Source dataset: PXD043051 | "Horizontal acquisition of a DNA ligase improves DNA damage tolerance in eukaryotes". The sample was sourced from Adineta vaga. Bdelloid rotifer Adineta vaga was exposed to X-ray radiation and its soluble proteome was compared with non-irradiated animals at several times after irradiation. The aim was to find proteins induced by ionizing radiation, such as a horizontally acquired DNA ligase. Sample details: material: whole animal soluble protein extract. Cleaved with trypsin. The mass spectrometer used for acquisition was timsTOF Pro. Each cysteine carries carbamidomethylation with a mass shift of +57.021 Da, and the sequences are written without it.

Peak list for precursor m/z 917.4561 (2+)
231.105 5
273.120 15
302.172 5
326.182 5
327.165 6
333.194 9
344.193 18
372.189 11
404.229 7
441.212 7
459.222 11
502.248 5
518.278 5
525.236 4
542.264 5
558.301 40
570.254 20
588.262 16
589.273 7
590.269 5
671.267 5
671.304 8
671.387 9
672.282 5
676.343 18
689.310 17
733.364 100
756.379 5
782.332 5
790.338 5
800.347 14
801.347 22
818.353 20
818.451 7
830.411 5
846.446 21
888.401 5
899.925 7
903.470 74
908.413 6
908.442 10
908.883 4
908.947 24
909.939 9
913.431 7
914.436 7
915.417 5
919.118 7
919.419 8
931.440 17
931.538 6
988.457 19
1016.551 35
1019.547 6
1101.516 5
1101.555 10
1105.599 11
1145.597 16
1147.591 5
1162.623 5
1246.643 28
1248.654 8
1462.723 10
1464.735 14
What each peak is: 333.19 -> y2 +WK; 404.23 -> y3 +A; 518.28 -> y4 +N; 676.34 -> y6 +GT; 733.36 -> y7 +G; 846.45 -> y8 +I; 903.47 -> y9 +G; 1016.55 -> y10 +L; 1145.60 -> y11 +E; 1246.64 -> y12 +T; 1462.72 -> y14 +SE; 273.12 -> b3 +ASN; 372.19 -> b4 +V; 459.22 -> b5 +S; 588.26 -> b6 +E; 689.31 -> b7 +T; 818.35 -> b8 +E; 931.44 -> b9 +L; 988.46 -> b10 +G; 1101.56 -> b11 +I; 441.21 -> b5-H2O; 570.25 -> b6-H2O; 671.30 -> b7-H2O; 672.28 -> b7-NH3; 800.35 -> b8-H2O; 913.43 -> b9-H2O; 344.19 -> a4; 908.44 -> precursor-H2O^2+; 908.95 -> precursor-NH3^2+; 914.44 -> b9-H2O iso1
ID: ASNVSETELGIGGTNAWK
Assignment confidence: 99%
Formula: C78H124N22O29 | Calculated monoisotopic mass: 1832.8905 Da | Mass error: +3.9 ppm | Cleavages seen: 13 of 17 | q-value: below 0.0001 | Measured neutral mass: 1832.898 Da | Order taken from the database: A1-N3, G13-T14, W17-K18